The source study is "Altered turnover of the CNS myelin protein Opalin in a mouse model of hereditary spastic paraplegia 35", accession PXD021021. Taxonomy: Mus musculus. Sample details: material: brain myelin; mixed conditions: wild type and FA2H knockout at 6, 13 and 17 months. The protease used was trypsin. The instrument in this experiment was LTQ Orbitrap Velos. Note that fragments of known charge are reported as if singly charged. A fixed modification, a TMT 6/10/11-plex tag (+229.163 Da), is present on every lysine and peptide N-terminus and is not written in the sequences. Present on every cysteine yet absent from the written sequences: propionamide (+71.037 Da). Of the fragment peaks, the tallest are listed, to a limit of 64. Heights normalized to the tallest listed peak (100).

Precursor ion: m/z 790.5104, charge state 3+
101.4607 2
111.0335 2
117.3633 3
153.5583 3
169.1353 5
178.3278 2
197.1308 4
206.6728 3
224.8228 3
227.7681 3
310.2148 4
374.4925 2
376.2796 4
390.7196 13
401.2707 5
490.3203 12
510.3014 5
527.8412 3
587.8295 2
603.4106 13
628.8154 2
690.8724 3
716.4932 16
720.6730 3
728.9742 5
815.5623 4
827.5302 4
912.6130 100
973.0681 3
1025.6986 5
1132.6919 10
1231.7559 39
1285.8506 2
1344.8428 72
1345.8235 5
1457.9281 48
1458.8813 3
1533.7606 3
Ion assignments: 376.28 y1+ +K; 490.32 y2+ +N; 603.41 y3+ +L; 716.49 y4+ +L; 815.56 y5+ +V; 912.61 y6+ +P; 1025.70 y7+ +L; 401.27 b3++ +VKD; 510.30 b5++ +SM; 1132.69 b6+ +L; 1231.76 b7+ +V; 1344.84 b8+ +L; 1457.93 b9+ +L; 827.53 b11++ +PV; 169.14 int. PV-CO; 197.13 int. PV; 310.21 int. LPV
Proposed peptide: VKDSMLVLLPVLLNK (0.99)
Modifications: only the fixed ones
Cleavages seen: 11 of 14
Protein: Syntaxin-binding protein 3 (Stxbp3, Q60770)
Organism: Mus musculus
Precursor neutral mass: 2368.509 Da
Order not shown by the fragments: V1-D3, S4-M5